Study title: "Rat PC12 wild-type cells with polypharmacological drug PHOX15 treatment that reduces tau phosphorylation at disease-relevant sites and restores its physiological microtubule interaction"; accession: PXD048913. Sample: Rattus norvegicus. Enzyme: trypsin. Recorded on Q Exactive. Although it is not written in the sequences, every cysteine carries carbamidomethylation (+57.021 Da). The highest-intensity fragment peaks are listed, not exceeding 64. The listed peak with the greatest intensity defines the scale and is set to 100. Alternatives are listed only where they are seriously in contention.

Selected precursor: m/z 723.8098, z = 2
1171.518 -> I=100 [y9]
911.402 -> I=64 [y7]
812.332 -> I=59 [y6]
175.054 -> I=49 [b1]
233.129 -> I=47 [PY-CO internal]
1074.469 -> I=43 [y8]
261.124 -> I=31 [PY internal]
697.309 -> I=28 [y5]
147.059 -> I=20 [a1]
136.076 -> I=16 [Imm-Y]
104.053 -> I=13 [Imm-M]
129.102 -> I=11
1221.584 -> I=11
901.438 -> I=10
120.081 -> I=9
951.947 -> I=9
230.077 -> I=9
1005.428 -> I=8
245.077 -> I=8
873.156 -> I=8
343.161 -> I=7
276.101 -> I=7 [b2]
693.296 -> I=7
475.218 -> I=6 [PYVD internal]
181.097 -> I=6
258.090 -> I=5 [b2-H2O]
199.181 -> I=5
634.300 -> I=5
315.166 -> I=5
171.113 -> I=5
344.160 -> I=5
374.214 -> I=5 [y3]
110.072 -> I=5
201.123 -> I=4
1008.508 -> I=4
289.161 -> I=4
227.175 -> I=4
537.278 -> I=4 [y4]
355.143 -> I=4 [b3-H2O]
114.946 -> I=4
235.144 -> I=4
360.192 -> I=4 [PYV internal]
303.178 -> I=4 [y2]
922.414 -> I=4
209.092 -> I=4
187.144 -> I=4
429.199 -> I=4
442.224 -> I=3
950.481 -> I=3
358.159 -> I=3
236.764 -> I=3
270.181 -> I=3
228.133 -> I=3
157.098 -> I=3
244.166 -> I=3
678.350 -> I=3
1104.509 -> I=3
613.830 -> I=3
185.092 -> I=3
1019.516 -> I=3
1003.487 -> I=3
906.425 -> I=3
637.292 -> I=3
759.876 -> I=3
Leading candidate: (carb)-MTPYVDCYAQR [fairly high]
Molecular formula: C61H91N17O20S2; Theoretical neutral mass: 1445.6068 Da; Matched intensity: 70%; Backbone bonds with an ion: 9 of 10; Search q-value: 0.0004; From protein: Cytochrome c oxidase subunit 4 isoform 2, mitochondrial (Cox4i2, Q91Y94); Residues: 35-45; Species: Rattus norvegicus; Measured neutral mass: 1445.605 Da; Order not fixed by the main ion series: Q10-R11